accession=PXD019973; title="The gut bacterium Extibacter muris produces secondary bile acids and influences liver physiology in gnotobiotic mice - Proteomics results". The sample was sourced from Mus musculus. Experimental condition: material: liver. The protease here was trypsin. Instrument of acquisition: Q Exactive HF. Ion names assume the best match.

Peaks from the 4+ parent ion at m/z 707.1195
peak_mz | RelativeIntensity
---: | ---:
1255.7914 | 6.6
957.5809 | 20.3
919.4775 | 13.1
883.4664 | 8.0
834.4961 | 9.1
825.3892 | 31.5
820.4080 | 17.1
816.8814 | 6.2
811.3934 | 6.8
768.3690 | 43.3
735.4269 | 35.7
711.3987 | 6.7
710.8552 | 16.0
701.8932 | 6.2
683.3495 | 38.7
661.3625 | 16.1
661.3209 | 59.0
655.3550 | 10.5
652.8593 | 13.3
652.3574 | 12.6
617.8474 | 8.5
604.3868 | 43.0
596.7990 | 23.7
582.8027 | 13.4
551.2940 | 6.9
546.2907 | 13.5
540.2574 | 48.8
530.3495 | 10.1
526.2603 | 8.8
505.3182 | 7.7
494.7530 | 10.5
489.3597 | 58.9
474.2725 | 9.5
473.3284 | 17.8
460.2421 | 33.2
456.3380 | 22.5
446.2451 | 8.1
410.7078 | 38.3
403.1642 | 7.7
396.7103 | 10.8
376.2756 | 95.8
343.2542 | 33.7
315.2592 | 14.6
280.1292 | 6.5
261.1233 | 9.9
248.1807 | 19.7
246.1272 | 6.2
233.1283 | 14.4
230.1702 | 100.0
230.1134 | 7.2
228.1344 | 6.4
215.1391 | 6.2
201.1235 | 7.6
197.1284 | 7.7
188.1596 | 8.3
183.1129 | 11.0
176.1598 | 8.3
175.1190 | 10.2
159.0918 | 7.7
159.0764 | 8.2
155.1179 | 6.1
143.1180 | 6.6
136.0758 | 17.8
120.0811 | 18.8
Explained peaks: 230.17: cleaved tag, 376.28: y1, 661.32: b10 2+, 489.36: y2, 540.26: b8 2+, 768.37: b12 2+, 604.39: y3, 683.35: b5, 410.71: b6 2+, 735.43: y4, 460.24: b7 2+, 825.39: b13 2+, 596.80: b9 2+, 820.41: b6, 710.86: b11 2+, 546.29: b4, 919.48: b7, 183.11: int IS-H2O, 655.36: a5, 834.50: y5, 159.08: int SA, 403.16: int C[Carbamidomethyl]IE, 201.12: int IS, 230.11: int SAA, 228.13: int NI, 816.88: b13-NH3 2+
Candidate sequences: {"[TMT6plex]-AGGMHHVC[Carbamidomethyl]IEVDNISAAVMDLK[TMT6plex]": "very high"}
Formula: C115[13C]8H203N31[15N]2O36S3 | Monoisotopic mass: 2824.4440 Da | Bonds covered: 15 of 21 | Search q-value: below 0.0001 | From protein: Methylmalonyl-CoA epimerase, mitochondrial (Mcee, Q9D1I5) | Organism: Mus musculus | Measured neutral mass: 2824.449 Da | Order not fixed by the main ion series: A1-M4, I14-A17